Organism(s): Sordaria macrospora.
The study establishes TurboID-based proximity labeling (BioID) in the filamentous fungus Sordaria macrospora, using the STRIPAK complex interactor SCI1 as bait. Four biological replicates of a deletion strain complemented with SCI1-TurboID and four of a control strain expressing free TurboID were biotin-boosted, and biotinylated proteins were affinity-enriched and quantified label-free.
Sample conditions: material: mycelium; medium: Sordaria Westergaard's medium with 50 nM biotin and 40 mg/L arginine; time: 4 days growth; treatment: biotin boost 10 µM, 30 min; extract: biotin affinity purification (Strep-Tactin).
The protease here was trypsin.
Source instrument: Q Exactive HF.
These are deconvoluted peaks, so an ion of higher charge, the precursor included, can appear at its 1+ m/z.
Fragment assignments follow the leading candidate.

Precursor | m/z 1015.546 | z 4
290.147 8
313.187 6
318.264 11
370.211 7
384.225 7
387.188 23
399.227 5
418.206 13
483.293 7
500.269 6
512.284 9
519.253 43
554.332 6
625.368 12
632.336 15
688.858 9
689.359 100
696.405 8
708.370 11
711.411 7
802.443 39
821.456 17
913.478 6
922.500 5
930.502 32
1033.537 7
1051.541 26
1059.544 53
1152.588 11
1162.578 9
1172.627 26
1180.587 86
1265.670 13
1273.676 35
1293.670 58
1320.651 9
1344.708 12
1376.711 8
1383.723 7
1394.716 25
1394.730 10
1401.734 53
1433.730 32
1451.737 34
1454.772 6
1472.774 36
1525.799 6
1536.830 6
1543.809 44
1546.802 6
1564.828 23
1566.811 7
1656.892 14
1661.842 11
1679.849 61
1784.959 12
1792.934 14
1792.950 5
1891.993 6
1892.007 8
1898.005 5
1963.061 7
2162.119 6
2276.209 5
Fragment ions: {"290.147": "y2", "418.206": "y3", "519.253": "y4", "632.336": "y5", "689.359": "y6", "802.443": "y7", "930.502": "y8", "1059.544": "y9", "1172.627": "y10", "1273.676": "y11", "1344.708": "y12", "1401.734": "y13", "1472.774": "y14", "1543.809": "y15", "1656.892": "y16", "1784.959": "y17", "708.370": "b6", "821.456": "b7", "922.500": "b8", "1051.541": "b9", "1180.587": "b10", "1293.670": "b11", "1394.716": "b12", "1451.737": "b13", "1564.828": "b14", "1679.849": "b15", "1792.934": "b16", "1892.007": "b17", "2162.119": "b20", "913.478": "y8-NH3", "1383.723": "y13-H2O", "1454.772": "y14-H2O", "1525.799": "y15-H2O", "1033.537": "b9-H2O", "1162.578": "b10-H2O", "1376.711": "b12-H2O", "688.858": "b12-H2O(2+)", "1433.730": "b13-H2O", "1546.802": "b14-H2O", "1661.842": "b15-H2O", "1152.588": "a10", "1265.670": "a11", "1536.830": "a14", "313.187": "internal-AQI", "370.211": "internal-QIQ", "384.225": "internal-AAQI", "387.188": "internal-TGID", "399.227": "internal-GIDI", "483.293": "internal-QIQI"}
Proposed peptides:
  IQVEHTITEEITGIDIVAAQIQIAAGATLEQLGLTQDR (confident, 99%)
Modifications: none
Chemical formula: C176H296N48O61
Matched intensity: 91%
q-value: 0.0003
Protein match: Pyruvate carboxylase (SMACR_05967, A0A8S8ZUM7)
Precursor neutral mass: 4058.155 Da
Residues the ladder does not order: I1-T6, A18-Q20, D37-R38